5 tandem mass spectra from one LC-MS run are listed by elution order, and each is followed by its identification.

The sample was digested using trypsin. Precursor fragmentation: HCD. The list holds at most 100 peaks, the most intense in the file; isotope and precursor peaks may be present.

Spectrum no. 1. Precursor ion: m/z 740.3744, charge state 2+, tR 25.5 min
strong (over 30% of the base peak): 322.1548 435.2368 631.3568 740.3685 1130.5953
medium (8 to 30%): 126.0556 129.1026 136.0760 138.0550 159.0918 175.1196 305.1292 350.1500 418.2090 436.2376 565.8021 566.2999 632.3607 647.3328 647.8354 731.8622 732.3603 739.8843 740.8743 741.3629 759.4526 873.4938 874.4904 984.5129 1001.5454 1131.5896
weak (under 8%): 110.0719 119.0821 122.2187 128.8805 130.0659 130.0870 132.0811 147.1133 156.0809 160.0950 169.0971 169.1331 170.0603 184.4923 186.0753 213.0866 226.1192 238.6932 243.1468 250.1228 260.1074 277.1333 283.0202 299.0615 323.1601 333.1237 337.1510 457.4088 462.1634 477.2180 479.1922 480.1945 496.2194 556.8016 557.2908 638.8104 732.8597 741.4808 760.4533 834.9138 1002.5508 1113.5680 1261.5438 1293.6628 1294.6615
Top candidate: WYEQNKPVPYR
Chance of being right: 99%
Chemical formula: C70H98N18O18
Backbone bonds with an ion: 8 of 10
Fragment ions: 136.08 Imm-Y, 159.09 Imm-W, 160.10 Imm-W isotope, 175.12 y1, 243.15 NK internal, 322.15 a2, 323.16 a2 isotope, 350.15 b2, 418.21 y3-NH3, 435.24 y3, 436.24 y3 isotope, 479.19 b3, 480.19 b3 isotope, 556.80 y9-H2O 2+, 557.29 y9-NH3 2+, 565.80 y9 2+, 566.30 y9 2+ isotope, 631.36 y5, 632.36 y5 isotope, 647.33 y10 2+, 647.84 y10 2+ isotope, 731.86 precursor-NH3 2+, 732.36 precursor-NH3 2+ isotope, 732.86 precursor-NH3 2+ 2nd isotope, 740.37 precursor 2+, 740.87 precursor 2+ isotope, 759.45 y6, 760.45 y6 isotope, 873.49 y7, 874.49 y7 isotope, 1001.55 y8, 1002.55 y8 isotope, 1113.57 y9-NH3, 1130.60 y9, 1131.59 y9 isotope, 1293.66 y10, 1294.66 y10 isotope

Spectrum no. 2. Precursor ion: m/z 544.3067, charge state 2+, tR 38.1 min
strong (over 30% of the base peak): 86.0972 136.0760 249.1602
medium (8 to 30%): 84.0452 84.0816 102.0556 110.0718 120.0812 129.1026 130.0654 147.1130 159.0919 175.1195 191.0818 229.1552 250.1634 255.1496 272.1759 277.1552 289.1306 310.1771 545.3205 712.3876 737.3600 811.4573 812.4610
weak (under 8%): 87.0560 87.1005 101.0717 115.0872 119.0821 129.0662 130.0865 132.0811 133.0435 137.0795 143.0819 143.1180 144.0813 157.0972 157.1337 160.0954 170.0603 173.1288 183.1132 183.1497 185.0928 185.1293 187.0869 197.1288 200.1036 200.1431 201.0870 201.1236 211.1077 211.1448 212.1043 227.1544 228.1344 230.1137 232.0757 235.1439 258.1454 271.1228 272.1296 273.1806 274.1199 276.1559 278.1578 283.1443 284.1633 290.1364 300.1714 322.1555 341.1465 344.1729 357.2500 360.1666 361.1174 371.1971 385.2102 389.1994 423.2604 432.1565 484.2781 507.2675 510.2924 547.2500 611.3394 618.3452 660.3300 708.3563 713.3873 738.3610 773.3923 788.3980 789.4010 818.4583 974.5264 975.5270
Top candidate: LYVTTSLYK
Chance of being right: 99%
Chemical formula: C52H82N10O15
Backbone bonds with an ion: 8 of 8
Fragment ions: 84.08 Imm-K-NH3, 86.10 Imm-L/I, 87.10 Imm-L/I isotope, 129.10 y1-H2O, 130.09 y1-NH3, 136.08 Imm-Y, 137.08 Imm-Y isotope, 147.11 y1, 173.13 VT-CO internal, 183.11 VT-H2O internal, 201.12 VT internal, 249.16 a2, 250.16 a2 isotope, 277.16 b2, 278.16 b2 isotope, 290.14 TTS internal, 310.18 y2, 423.26 y3, 510.29 y4, 611.34 y5, 712.39 y6, 713.39 y6 isotope, 811.46 y7, 812.46 y7 isotope, 974.53 y8, 975.53 y8 isotope

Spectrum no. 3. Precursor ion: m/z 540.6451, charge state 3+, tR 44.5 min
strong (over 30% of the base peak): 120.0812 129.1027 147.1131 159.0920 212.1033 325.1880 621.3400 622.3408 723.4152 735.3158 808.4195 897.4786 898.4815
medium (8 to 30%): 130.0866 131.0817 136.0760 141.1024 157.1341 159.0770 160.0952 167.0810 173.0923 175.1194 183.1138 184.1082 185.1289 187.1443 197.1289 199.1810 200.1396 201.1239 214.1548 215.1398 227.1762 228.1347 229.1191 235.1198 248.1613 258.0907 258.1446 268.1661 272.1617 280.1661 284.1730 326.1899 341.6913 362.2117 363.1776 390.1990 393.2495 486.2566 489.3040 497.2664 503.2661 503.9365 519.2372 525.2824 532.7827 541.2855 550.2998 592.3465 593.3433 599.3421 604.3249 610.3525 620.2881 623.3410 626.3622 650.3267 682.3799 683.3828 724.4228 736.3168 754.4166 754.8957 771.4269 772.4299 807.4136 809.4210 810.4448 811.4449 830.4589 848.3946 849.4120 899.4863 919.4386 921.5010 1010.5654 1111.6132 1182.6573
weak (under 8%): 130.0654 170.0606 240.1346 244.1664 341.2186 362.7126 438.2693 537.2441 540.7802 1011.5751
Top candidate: PNLLATISSPHQITK
Chance of being right: 90%
Chemical formula: C72H122N20O22
Backbone bonds with an ion: 12 of 14
Fragment ions: 129.10 y1-H2O, 130.09 y1-NH3, 147.11 y1, 184.11 a2, 212.10 b2, 248.16 y2, 325.19 b3, 326.19 b3 isotope, 341.22 NLL internal, 362.21 y6 2+, 362.71 y6 2+ isotope, 363.18 PHQ internal, 438.27 b4, 489.30 y4, 592.35 b6-H2O, 610.35 b6, 621.34 b12-H2O 2+, 626.36 y5, 723.42 y6, 724.42 y6 isotope, 810.44 y7, 811.44 y7 isotope, 897.48 y8, 898.48 y8 isotope, 899.49 y8 2nd isotope, 1010.57 y9, 1011.58 y9 isotope, 1111.61 y10, 1182.66 y11

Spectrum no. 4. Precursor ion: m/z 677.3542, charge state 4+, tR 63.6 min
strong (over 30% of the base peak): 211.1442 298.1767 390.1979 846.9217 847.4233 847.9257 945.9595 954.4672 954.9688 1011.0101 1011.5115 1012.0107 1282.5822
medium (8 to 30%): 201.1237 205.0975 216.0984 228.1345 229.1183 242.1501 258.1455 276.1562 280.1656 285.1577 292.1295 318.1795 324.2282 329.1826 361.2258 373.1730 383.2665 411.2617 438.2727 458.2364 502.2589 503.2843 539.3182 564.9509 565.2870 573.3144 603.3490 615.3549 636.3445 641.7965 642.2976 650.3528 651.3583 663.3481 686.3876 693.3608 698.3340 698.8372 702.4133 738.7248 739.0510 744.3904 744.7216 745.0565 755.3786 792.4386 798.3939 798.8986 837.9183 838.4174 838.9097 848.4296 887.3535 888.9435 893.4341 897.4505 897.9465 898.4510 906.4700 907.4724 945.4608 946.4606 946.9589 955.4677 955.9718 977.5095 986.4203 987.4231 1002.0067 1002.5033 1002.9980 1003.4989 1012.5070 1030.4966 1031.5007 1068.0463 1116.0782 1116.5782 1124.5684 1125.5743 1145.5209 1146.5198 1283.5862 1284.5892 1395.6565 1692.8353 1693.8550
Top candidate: AIGFSPIINTPSLLHDHNEFLNEK
Chance of being right: 98%
Chemical formula: C123H188N32O37
Backbone bonds with an ion: 16 of 23
Fragment ions: 201.12 SL internal, 205.10 GF internal, 211.14 PI internal, 216.10 NT internal, 228.13 IN internal, 242.15 b3, 258.15 y2-H2O, 276.16 y2, 280.17 SPI-H2O internal, 292.13 GFS internal, 298.18 SPI internal, 324.23 PII internal, 329.18 INT internal, 373.17 y3-NH3, 390.20 y3, 411.26 SPII internal, 438.27 PIIN internal, 458.24 b5-H2O, 503.28 y4, 539.32 PIINT internal, 564.95 y14 3+, 565.29 y14 3+ isotope, 641.80 y10 2+, 642.30 y10 2+ isotope, 650.35 y5, 651.36 y5 isotope, 663.35 PSLLHD internal, 686.39 b7, 698.33 y11 2+, 698.84 y11 2+ isotope, 744.39 y19 3+, 744.72 y19 3+ isotope, 745.06 y19 3+ 2nd isotope, 798.39 y13 2+, 798.90 y13 2+ isotope, 837.92 y14-H2O 2+, 838.42 y14-NH3 2+, 846.92 y14 2+, 847.42 y14 2+ isotope, 847.93 y14 2+ 2nd isotope, 848.43 y14 2+ 3rd isotope, 893.43 y7, 897.45 y15 2+, 897.95 y15 2+ isotope, 898.45 y15 2+ 2nd isotope, 945.46 y16-H2O 2+, 945.96 y16-NH3 2+, 946.46 y16-NH3 2+ isotope, 946.96 y16-NH3 2+ 2nd isotope, 954.47 y16 2+, 954.97 y16 2+ isotope, 955.47 y16 2+ 2nd isotope, 955.97 y16 2+ 3rd isotope, 1002.01 y17-H2O 2+, 1002.50 y17-H2O 2+ isotope, 1003.00 y17-H2O 2+ 2nd isotope, 1003.50 y17-H2O 2+ 3rd isotope, 1011.01 y17 2+, 1011.51 y17 2+ isotope, 1012.01 y17 2+ 2nd isotope, 1012.51 y17 2+ 3rd isotope, 1030.50 y8, 1031.50 y8 isotope, 1116.08 y19 2+, 1116.58 y19 2+ isotope, 1145.52 y9, 1146.52 y9 isotope, 1282.58 y10, 1283.59 y10 isotope, 1284.59 y10 2nd isotope, 1395.66 y11, 1692.84 y14
Another precursor seems to contribute: HEFVDSDGVQTLVTALNGK (3+, m/z 677.35): 318.18 y3, 603.35 y6, 702.41 y7, 887.35 b8, 986.42 b9

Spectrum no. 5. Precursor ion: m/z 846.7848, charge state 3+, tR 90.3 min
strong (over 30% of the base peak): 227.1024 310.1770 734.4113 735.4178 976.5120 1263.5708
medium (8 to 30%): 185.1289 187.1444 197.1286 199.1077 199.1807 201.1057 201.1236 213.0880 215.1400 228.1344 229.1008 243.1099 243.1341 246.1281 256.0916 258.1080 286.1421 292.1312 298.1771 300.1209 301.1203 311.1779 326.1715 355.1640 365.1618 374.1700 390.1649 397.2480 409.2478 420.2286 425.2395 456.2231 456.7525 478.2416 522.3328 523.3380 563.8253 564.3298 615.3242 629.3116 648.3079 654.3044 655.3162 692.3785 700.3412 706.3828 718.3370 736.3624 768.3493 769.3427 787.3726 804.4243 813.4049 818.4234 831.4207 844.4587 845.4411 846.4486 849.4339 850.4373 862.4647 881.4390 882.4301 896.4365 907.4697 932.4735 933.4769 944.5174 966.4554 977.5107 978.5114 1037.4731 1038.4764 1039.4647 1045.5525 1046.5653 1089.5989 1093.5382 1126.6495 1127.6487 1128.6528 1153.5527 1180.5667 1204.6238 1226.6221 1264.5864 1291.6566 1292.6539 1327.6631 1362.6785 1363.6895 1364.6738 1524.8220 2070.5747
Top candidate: LTTYQELLTLASDLNQPDLVYK
Chance of being right: 99%
Chemical formula: C115H184N26O38
Backbone bonds with an ion: 11 of 21
Fragment ions: 187.14 a2, 197.13 b2-H2O, 215.14 b2, 298.18 b3-H2O, 310.18 y2, 311.18 y2 isotope, 326.17 PDL internal, 409.25 y3, 425.24 PDLV internal, 522.33 y4, 718.34 b6-H2O, 734.41 y6, 735.42 y6 isotope, 831.42 b7-H2O, 844.46 y7-H2O, 849.43 b7, 850.44 b7 isotope, 862.46 y7, 944.52 b8-H2O, 976.51 y8, 977.51 y8 isotope, 978.51 y8 2nd isotope, 1045.55 b9-H2O, 1089.60 y9, 1204.62 y10, 1291.66 y11, 1292.65 y11 isotope